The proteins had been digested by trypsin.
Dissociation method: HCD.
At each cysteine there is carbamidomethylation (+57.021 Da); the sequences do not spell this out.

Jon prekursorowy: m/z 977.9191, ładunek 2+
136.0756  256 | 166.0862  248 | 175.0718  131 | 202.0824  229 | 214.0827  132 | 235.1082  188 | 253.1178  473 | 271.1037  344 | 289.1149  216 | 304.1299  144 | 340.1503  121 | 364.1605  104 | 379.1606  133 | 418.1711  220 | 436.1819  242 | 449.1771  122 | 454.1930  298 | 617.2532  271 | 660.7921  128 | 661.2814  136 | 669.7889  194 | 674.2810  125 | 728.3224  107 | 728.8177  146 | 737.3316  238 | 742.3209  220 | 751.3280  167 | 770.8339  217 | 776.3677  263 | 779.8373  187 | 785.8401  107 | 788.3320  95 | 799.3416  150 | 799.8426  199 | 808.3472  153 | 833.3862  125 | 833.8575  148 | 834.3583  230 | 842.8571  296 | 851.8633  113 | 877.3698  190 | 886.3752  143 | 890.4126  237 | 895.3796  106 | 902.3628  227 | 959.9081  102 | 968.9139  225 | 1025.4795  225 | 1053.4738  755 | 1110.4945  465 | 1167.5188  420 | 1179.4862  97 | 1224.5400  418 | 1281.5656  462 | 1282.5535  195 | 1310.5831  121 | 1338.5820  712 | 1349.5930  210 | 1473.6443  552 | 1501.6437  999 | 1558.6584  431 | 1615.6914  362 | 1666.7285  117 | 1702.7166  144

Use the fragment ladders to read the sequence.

Precursor record: m/z 977.9191 | charge 2+ | neutral mass 1953.824 Da.

The y ions, taken from the C-terminus, build up from water plus a proton (19.018):
y1 166.0862: +147.0684 = F
y2 253.1178: +87.0316 = S
y3 340.1503: +87.0325 = S
y? 454.1930: +114.0427 = possibly N, or G + G
y? 617.2532: +163.0602 = Y
y? 674.2810: +57.0278 = G
y? 902.3628: +228.0818 = a gap that could be M + P, or N + N
y? 1349.5930: +447.2302 = a gap of unknown composition
y? 1666.7285: +317.1355 = a gap that could be M + W
Gap between the last y ion and the whole peptide (MH+): 288.10 = a gap that could be C(+57.02) + Q

In the b series, reading runs from the N-terminus and begins at a proton (1.007):
b2 202.0824: +201.0751 = a gap that could be N + S
b3 289.1149: +87.0325 = S
b? 776.3677: +487.2528 = a gap of unknown composition
b? 833.3862: +57.0185 = G
b? 890.4126: +57.0264 = G
b? 1053.4738: +163.0612 = Y
b? 1110.4945: +57.0207 = G
b? 1167.5188: +57.0243 = G
b? 1224.5400: +57.0212 = G
b? 1281.5656: +57.0256 = G
b? 1338.5820: +57.0164 = G
b? 1501.6437: +163.0617 = Y
b? 1558.6584: +57.0147 = G
b? 1615.6914: +57.0330 = G
b? 1702.7166: +87.0252 = S
Delta mass, final b ion to full peptide (MH+ minus water): 234.10 = a gap that could be A + Y, or F + S, or H + P

Joining the ladders at b 776.3677 and y 1349.5930: 170.12 = a gap that could be A + V, or G + L/I

Partial sequence: (201.0751 Da)S(317.1355 Da)(170.12 Da)GGYGGGGGYGGSSF.

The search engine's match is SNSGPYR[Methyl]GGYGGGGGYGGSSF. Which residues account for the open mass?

SN weighs 201.075, for the gap of 201.0751.
GPY weighs 317.138, for the gap of 317.1355.
R[Methyl] weighs 170.117, for the gap of 170.12.
Calculated mass 1953.824 Da; observed 1953.824 Da.

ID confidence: 0.99
Peak assignments: y1 (166.0862), y2 (253.1178), y3 (340.1503), y5 (454.1930), y6 (617.2532), y7 (674.2810), y11 (902.3628), y15 (1349.5930), y18 (1666.7285), y18^2 (833.8575), b2 (202.0824), b3 (289.1149), b7 (776.3677), b8 (833.3862), b9 (890.4126), b10 (1053.4738), b11 (1110.4945), b12 (1167.5188), b13 (1224.5400), b14 (1281.5656), b15 (1338.5820), b15^2 (669.7889), b16 (1501.6437), b16^2 (751.3280), b17 (1558.6584), b17^2 (779.8373), b18 (1615.6914), b18^2 (808.3472), b19 (1702.7166), b19^2 (851.8633), b20^2 (895.3796), y2-H2O (235.1082), y4-H2O (379.1606), y5-H2O (436.1819), b3-H2O (271.1037), b15-H2O^2 (660.7921), b15-NH3^2 (661.2814), b16-H2O^2 (742.3209), b17-H2O^2 (770.8339), b18-H2O^2 (799.3416), b18-NH3^2 (799.8426), b19-H2O^2 (842.8571), b20-H2O^2 (886.3752), a10 (1025.4795), a15 (1310.5831), a16 (1473.6443), precursor-H2O^2 (968.9139), internal-SS (175.0718), Y immonium (136.0756), y18^2 M+1 (834.3583)